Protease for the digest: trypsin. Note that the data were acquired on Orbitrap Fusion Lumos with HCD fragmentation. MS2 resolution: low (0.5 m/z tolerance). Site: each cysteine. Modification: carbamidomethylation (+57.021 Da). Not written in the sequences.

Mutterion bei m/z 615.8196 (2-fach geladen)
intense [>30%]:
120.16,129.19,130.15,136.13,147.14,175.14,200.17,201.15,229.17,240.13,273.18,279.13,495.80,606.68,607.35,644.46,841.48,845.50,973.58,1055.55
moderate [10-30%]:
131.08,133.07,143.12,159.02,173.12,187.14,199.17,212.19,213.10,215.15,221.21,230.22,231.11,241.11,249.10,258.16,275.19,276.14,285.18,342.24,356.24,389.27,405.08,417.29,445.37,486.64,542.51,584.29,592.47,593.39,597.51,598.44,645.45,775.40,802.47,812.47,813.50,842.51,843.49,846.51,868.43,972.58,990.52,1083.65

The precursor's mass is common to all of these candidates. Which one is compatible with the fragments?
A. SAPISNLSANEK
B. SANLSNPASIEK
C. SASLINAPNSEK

SANLSNPASIEK, labeled B. Matched fragment ions of the b and y series: 5 for A, 8 for B and 5 for C.

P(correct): 99%
Explained peaks: 129.19 y1-H2O | 845.50 y8 | 147.14 y1 | 606.68 precursor-H2O(2+) | 644.46 y6 | 273.18 b3 | 389.27 y3 | 258.16 y2-H2O | 159.02 b2 | 846.51 y8 13C | 445.37 a5 | 276.14 y2 | 645.45 y6 13C